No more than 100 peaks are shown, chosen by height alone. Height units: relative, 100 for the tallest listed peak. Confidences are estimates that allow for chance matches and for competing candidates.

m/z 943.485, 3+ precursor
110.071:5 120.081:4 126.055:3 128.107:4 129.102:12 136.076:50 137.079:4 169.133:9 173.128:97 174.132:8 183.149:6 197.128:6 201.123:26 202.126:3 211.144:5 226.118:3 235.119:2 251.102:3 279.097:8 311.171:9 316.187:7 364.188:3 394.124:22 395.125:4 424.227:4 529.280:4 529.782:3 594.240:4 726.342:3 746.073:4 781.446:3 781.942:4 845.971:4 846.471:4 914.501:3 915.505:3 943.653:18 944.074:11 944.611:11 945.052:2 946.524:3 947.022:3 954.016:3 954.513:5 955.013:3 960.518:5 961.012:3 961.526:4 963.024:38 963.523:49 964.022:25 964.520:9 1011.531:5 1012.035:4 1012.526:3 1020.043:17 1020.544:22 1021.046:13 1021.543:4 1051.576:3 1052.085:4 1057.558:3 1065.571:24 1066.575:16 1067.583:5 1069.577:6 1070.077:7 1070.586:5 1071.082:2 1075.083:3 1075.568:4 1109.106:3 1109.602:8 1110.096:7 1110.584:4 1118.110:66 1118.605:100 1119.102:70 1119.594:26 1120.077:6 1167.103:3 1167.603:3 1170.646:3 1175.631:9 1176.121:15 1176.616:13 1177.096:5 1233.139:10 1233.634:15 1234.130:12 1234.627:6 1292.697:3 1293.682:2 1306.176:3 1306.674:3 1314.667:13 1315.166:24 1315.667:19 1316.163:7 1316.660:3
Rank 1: SIYDDPVNPHERINIPGYRYLPIS (99%)
Monoisotopic mass: 2827.4293 Da | Matched intensity: 84% | Bonds covered: 13 of 23 | Protein's organism: Diaphorina citri | Residues the ladder does not order: S1-I2, R12-I13, N14-I15, P16-L21, P22-S24
Ion assignments:
ion	m/z
imm H	110.071
imm Y	136.076
imm Y isotope	137.079
int(PV-CO)	169.133
a2+	173.128
a2+ isotope	174.132
int(IP-CO)	183.149
int(PV)	197.128
b2+	201.123
b2+ isotope	202.126
int(IP)	211.144
int(PH)	235.119
int(YD-CO)	251.102
int(YD)	279.097
int(PVN)	311.171
y3+	316.187
b3+	364.188
int(YDD)	394.124
int(YDD) isotope	395.125
b5+	594.240
y13++	781.446
y13++ isotope	781.942
y14++	845.971
y14++ isotope	846.471
y15++	914.501
y16-H2O++	954.016
y16-NH3++	954.513
y16-NH3++ isotope	955.013
y16++	963.024
y16++ isotope	963.523
y16++ 2nd isotope	964.022
y16++ 3rd isotope	964.520
y17-NH3++	1011.531
y17-NH3++ isotope	1012.035
y17++	1020.043
y17++ isotope	1020.544
y17++ 2nd isotope	1021.046
y17++ 3rd isotope	1021.543
y9+	1065.571
y9+ isotope	1066.575
y9+ 2nd isotope	1067.583
y18++	1069.577
y18++ isotope	1070.077
y18++ 2nd isotope	1070.586
y18++ 3rd isotope	1071.082
y19-H2O++	1109.106
y19-NH3++	1109.602
y19-NH3++ isotope	1110.096
y19++	1118.110
y19++ isotope	1118.605
y19++ 2nd isotope	1119.102
y19++ 3rd isotope	1119.594
y20-NH3++	1167.103
y20-NH3++ isotope	1167.603
y20++	1175.631
y21++	1233.139
y21++ isotope	1233.634
y21++ 2nd isotope	1234.130
y21++ 3rd isotope	1234.627
y11+	1292.697
y22++	1314.667
y22++ isotope	1315.166
y22++ 2nd isotope	1315.667
y22++ 3rd isotope	1316.163

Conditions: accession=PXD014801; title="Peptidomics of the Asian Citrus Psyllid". In terms of species, the sample is from Diaphorina citri. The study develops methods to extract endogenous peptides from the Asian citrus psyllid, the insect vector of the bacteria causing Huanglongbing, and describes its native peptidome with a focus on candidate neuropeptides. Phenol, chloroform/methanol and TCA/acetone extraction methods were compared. Digestion protocol: none (no protease). These spectra were measured on Orbitrap Fusion Lumos.